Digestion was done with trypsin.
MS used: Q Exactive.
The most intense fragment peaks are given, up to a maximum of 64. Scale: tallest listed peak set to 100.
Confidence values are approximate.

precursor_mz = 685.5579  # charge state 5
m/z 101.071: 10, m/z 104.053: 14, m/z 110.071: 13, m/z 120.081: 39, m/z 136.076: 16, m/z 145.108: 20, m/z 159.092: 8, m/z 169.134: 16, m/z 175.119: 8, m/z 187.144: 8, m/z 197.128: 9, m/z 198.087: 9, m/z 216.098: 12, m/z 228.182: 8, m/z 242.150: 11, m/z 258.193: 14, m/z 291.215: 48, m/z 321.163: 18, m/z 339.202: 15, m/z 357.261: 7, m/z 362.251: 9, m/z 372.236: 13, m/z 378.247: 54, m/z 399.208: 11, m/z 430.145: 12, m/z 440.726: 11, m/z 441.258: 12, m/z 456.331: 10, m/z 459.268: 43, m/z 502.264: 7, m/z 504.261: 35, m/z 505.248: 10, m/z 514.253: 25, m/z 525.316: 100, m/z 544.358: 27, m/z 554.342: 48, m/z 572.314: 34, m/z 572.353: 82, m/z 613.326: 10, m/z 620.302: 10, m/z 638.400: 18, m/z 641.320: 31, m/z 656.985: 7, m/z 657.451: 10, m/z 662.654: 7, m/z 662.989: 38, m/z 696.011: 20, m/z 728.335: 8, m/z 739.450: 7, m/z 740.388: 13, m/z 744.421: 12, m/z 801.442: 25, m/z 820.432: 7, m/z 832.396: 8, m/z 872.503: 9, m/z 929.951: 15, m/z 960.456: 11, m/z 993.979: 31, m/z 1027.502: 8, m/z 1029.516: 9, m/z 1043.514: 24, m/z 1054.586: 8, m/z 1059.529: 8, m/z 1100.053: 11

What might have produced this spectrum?
(itraq4)-LMDHVGTEPSMK(itraq4)EDQVIQLMNTIFSK(itraq4) [99%]

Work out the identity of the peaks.
y3: 525.316
y2: 378.247
y1: 291.215
Imm-F: 120.081
b15^3: 662.989
b3: 504.261
b4: 641.320
b15^2: 993.979
b8^2: 514.253
b16^2: 1043.514
b16^3: 696.011
whole tag: 145.108
y4: 638.400
b4^2: 321.163
b14^2: 929.951
b1: 258.193
Imm-M: 104.053
b5: 740.388
Imm-H: 110.071
NT internal: 216.098
b7-H2O^2: 440.726
IQ internal: 242.150
b6^2: 399.208
b17^2: 1100.053
b14^3: 620.302
b8-H2O^2: 505.248
Imm-Q: 101.071
a4: 613.326
NT-H2O internal: 198.087
b8: 1027.502
PSMK(itraq4)ED internal: 832.396
y5: 739.450

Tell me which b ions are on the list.
b1, b3, b4, b5, b6, b8, b14, b15, b16 and b17.

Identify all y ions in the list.
y1, y2, y3, y4 and y5.

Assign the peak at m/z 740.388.
The peak at m/z 740.388 belongs to b5, i.e. the first 5 residues (LMDHV), charge 1+.